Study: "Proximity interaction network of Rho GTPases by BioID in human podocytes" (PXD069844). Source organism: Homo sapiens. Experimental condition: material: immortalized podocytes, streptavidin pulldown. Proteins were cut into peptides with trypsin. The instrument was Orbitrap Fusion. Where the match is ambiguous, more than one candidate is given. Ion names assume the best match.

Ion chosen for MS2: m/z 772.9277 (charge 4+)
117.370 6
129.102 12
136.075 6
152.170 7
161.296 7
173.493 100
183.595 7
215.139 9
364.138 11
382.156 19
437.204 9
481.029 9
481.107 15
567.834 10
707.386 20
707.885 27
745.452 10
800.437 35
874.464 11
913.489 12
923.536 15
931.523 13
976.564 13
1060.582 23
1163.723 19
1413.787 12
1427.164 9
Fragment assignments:
129.102	y1-H2O+
215.139	y3-NH3++
707.386	y13++
707.885	y13++ isotope
745.452	y6+
800.437	y15++
923.536	b10+
931.523	y8+
Interpretation: GGKPGLTIQAPQLEVSVPSANIEGLEGK[Carboxymethyl]LK, probability 35%; or other, probability 65%
Measured neutral mass: 3087.682 Da